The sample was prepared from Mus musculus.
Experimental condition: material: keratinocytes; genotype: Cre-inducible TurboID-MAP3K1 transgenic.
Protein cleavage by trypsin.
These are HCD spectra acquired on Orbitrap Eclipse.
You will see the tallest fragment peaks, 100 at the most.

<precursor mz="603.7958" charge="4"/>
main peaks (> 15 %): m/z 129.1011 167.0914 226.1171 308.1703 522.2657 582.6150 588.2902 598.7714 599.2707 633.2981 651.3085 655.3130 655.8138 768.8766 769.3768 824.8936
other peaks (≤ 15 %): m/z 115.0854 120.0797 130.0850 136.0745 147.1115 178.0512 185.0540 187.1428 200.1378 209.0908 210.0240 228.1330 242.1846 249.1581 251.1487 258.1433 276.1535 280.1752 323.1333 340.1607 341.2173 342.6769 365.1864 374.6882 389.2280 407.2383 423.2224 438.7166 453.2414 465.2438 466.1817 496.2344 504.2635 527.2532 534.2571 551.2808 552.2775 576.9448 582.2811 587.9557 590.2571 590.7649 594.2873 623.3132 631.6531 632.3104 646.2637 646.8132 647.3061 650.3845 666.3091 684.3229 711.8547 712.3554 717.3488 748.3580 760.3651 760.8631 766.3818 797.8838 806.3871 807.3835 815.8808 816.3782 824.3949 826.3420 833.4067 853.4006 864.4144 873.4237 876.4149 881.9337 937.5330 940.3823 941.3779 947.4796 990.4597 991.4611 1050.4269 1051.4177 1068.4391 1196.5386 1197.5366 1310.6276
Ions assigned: 120.0797 immonium F; 129.1011 y(1)-H2O; 130.0850 y(1)-NH3; 147.1115 y(1); 167.0914 a(1); 200.1378 int NL-CO; 226.1171 int PQ; 228.1330 int NL; 242.1846 int IK; 258.1433 y(2)-H2O; 276.1535 y(2); 280.1752 a(2); 308.1703 b(2); 340.1607 int PQN; 341.2173 int NLI; 374.6882 b(6)++; 389.2280 b(3)-H2O; 407.2383 b(3); 423.2224 y(3); 438.7166 b(7)++; 453.2414 int PQNL; 522.2657 b(4); 534.2571 y(4)-NH3; 551.2808 y(4); 552.2775 b(9)++; 587.9557 y(14)+++; 590.2571 y(9)-NH3++; 598.7714 y(9)++; 599.2707 y(9)++ isotope; 623.3132 a(5); 633.2981 b(5)-H2O; 651.3085 b(5); 655.3130 y(10)++; 655.8138 y(10)++ isotope; 666.3091 y(5); 711.8547 y(11)++; 712.3554 y(11)++ isotope; 748.3580 b(6); 760.3651 y(12)-NH3++; 768.8766 y(12)++; 824.3949 y(13)-NH3++; 826.3420 y(6); 876.4149 b(7); 940.3823 y(7); 941.3779 y(7) isotope; 990.4597 b(8); 991.4611 b(8) isotope; 1050.4269 y(8)-H2O; 1051.4177 y(8)-NH3; 1068.4391 y(8); 1196.5386 y(9); 1197.5366 y(9) isotope
Top candidate: H[Carbamidomethyl]LVDEPQNLIKQNC[Carbamidomethyl]DQFEK
How sure: tentative
Alternative assignments: [Carbamidomethyl]-HLVDEPQNLIKQNC[Carbamidomethyl]DQFEK - doubtful
The doubt is over which residue is modified.